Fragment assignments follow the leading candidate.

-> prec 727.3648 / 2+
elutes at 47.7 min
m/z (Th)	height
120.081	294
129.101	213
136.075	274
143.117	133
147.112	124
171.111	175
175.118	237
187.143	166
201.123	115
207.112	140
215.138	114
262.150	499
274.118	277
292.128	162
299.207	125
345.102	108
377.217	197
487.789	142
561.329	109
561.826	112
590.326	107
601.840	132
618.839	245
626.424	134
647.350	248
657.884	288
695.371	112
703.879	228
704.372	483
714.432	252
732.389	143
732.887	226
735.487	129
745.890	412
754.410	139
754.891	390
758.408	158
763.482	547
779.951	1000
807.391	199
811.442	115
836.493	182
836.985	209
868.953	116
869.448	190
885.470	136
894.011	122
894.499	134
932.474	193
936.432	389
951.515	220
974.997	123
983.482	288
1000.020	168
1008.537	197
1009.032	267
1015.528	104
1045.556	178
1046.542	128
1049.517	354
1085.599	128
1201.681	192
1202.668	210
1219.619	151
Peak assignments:
Imm-F	120.081
y1-H2O	129.101
y1	147.112
a2	207.112
b3-H2O	274.118
b3	292.128
y7	807.391
y8	936.432
y9	1049.517
y11	1219.619
Hits:
- FSGLIETMDEAIK (near certain)
PTMs: none
Chemical formula: C64H104N14O22S
Calculated mass: 1452.7170 Da
Backbone bonds with an ion: 6 of 12
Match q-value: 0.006
Measured neutral mass: 1452.715 Da
Order not shown by the fragments: F1-S2, T7-I12

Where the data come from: Cleaved with trypsin. Acquisition details: instrument LTQ Orbitrap Elite, fragmentation HCD.